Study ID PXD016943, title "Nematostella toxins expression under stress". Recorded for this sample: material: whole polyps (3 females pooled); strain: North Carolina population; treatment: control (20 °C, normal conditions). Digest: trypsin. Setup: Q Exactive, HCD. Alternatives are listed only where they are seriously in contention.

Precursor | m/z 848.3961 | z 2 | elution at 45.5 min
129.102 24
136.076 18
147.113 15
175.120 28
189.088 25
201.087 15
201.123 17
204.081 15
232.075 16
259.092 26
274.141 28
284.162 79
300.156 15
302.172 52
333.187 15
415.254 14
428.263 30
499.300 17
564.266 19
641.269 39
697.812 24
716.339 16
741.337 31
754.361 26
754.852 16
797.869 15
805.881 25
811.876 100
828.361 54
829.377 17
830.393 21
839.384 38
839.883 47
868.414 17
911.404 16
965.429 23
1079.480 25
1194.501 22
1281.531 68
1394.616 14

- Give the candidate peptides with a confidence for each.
  - TSLISDNHSGGMYASR	99%

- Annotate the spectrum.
  136.076 → Y immonium
175.120 → y1
189.088 → b2
201.123 → int SL
284.162 → b3-H2O
302.172 → b3
333.187 → y3
415.254 → b4
641.269 → y12++
697.812 → y13++
741.337 → y7
754.361 → y14++
797.869 → y15++
828.361 → y8
839.384 → precursor-H2O++
839.883 → precursor-NH3++
868.414 → b8
965.429 → y9
1079.480 → y10
1194.501 → y11
1281.531 → y12
1394.616 → y13

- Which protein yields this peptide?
  C-factor (NEMVEDRAFT_v1g158927, A7RI22), residues 158 to 173.